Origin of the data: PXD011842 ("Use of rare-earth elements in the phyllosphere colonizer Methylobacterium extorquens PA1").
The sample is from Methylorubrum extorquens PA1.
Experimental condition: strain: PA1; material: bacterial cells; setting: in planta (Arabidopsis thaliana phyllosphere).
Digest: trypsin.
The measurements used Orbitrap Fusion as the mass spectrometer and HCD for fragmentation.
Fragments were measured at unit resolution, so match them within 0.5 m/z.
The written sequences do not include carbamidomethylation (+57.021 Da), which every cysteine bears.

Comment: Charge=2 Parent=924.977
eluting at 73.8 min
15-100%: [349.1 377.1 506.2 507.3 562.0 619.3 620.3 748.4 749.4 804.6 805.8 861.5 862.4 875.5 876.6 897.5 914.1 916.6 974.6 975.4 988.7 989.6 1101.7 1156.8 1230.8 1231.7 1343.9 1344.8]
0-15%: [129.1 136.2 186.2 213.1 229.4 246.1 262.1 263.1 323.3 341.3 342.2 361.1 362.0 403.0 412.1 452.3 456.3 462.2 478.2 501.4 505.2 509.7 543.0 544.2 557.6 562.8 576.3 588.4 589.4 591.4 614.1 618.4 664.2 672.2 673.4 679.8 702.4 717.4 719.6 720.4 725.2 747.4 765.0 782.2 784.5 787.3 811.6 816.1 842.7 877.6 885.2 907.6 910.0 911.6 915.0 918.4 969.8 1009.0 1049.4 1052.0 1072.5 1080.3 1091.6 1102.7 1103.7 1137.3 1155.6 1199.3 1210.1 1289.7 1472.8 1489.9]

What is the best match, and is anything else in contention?
1. (pyro)-QQHEIELIASENIVSR	confident

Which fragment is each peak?
| m/z | ion |
|---|---|
| 262.1 | y2 |
| 349.1 | a3 |
| 377.1 | b3 |
| 456.3 | y4-H2O |
| 478.2 | a4 |
| 506.2 | b4 |
| 507.3 | b4 13C |
| 588.4 | y5 |
| 591.4 | a5 |
| 619.3 | b5 |
| 717.4 | y6 |
| 720.4 | a6 |
| 748.4 | b6 |
| 749.4 | b6 13C |
| 804.6 | y7 |
| 861.5 | b7 |
| 875.5 | y8 |
| 876.6 | y8 13C |
| 974.6 | b8 |
| 988.7 | y9 |
| 989.6 | y9 13C |
| 1101.7 | y10 |
| 1102.7 | y10 13C |
| 1230.8 | y11 |
| 1343.9 | y12 |
| 1344.8 | y12 13C |
| 1472.8 | y13 |

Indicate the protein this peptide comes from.
Serine hydroxymethyltransferase (glyA, A9VYW6), residues 38 to 53.

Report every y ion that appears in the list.
y2, y5, y6, y7, y8, y9, y10, y11, y12 and y13.

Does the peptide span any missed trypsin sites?
Zero.

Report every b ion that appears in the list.
b3, b4, b5, b6, b7 and b8.